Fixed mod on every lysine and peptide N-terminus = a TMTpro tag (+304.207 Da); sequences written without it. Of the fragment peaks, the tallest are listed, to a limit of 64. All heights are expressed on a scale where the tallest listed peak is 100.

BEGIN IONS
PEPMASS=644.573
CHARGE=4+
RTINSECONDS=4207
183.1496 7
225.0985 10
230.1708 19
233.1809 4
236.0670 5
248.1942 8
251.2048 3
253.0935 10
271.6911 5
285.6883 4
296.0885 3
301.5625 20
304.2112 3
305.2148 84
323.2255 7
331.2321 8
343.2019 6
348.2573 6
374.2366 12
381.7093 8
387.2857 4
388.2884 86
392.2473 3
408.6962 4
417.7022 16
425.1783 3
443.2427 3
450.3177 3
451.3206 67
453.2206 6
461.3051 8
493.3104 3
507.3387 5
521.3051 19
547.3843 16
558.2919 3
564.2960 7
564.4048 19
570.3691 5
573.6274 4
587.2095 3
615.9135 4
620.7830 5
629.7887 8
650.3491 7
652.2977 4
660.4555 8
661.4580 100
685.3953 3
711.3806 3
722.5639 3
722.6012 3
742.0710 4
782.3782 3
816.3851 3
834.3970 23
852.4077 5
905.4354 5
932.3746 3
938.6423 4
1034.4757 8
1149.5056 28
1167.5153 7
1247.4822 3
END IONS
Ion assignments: y1 451.3206, y2 564.4048, y3 661.4580, y3²⁺ 331.2321, y4²⁺ 547.3843, y5²⁺ 615.9135, b2-H3PO4 521.3051, b3-H3PO4 650.3491, b5-H3PO4 932.3746, b8-H3PO4 1247.4822, int(DHK) 685.3953, tag ion 305.2148
Candidate sequences:
- S[+79.9663]FES[+79.9663]DAEDHKPLK 0.99
Elemental formula: C89[13C]21H176N20[15N]6O39P2
Bond coverage: 5 of 12
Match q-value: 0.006
Protein's organism: Mus musculus
Measured neutral mass: 2574.263 Da

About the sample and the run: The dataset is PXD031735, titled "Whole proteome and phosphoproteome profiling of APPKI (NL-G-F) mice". The sample was obtained from Mus musculus. Brain proteome and phosphoproteome of APP knock-in (NL-G-F) mice were profiled with TMT labelling and compared with wild type controls to understand molecular changes in amyloid pathology. The proteins underwent trypsin digestion. Run on Q Exactive HF, fragmented with HCD.